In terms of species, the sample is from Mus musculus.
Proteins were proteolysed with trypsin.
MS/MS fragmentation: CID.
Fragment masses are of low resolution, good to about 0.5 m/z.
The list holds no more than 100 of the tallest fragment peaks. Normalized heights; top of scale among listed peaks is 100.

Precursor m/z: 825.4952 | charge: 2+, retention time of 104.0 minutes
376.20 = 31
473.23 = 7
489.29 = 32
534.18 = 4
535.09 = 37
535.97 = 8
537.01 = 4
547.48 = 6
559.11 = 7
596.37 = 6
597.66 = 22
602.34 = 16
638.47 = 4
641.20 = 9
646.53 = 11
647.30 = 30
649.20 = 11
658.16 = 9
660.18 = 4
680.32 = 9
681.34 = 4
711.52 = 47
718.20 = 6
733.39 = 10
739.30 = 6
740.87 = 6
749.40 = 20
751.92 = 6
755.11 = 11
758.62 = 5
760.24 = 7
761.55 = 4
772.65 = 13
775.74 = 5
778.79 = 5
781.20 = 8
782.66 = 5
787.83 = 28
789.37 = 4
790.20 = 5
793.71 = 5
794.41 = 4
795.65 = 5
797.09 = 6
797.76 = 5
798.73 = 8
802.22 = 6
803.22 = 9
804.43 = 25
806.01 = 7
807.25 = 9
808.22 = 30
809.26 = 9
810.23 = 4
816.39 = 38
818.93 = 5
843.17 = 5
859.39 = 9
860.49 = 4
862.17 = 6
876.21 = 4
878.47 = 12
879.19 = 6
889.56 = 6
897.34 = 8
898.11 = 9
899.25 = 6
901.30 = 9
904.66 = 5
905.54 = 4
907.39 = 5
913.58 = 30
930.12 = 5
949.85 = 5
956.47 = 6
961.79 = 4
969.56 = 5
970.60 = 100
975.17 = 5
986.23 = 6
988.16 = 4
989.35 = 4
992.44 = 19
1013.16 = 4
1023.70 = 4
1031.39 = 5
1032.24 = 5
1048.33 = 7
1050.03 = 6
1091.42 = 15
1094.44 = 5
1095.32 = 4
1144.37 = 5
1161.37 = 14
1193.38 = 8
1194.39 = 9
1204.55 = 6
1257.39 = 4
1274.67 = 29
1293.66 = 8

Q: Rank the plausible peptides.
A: ALNFLVNEFLLK[TMT6plex] (prob. 99%)

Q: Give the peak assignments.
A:
y1	376.20
y2	489.29
y3	602.34
b6-NH3	641.20
b6	658.16
y10++	733.39
y4	749.40
parent-H2O++	816.39
y5	878.47
b8	901.30
y6	992.44
b9-NH3	1031.39
b11	1274.67

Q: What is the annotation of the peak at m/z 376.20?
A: m/z 376.20 corresponds to y1, i.e. the last residue (K), charge 1+.

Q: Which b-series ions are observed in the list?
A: b6, b8 and b11.

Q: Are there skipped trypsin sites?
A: Missed sites: 0.

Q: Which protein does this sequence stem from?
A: RAB11-binding protein RELCH (Relch, Q148V7), residues 258 to 269.